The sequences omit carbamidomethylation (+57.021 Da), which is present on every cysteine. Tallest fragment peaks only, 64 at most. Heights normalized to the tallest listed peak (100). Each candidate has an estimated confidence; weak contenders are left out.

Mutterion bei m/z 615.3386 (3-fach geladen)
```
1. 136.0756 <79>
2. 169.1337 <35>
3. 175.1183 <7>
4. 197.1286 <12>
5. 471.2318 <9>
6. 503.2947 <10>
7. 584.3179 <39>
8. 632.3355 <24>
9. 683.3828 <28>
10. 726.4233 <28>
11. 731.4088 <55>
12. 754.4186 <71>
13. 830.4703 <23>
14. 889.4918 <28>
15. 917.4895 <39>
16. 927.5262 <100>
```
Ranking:
- RAGGEIVAYPVVETVQR, 0.99
Theoretical neutral mass: 1842.9952 Da; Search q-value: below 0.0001
Assignments: 136.0756 is imm Y | 169.1337 is int(PV-CO) | 175.1183 is y1 | 197.1286 is int(PV) | 471.2318 is b5 | 503.2947 is y4 | 584.3179 is b6 | 632.3355 is y5 | 683.3828 is b7 | 726.4233 is a8 | 731.4088 is y6 | 754.4186 is b8 | 830.4703 is y7 | 889.4918 is a9 | 917.4895 is b9 | 927.5262 is y8

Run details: The specimen is from Microbacterium sp. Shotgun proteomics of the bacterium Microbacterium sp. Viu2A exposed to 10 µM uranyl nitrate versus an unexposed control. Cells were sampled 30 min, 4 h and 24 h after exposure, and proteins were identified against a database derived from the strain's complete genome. Conditions of this sample: strain: Viu2A. For digestion, trypsin was used. The mass spectrometer was Q Exactive HF.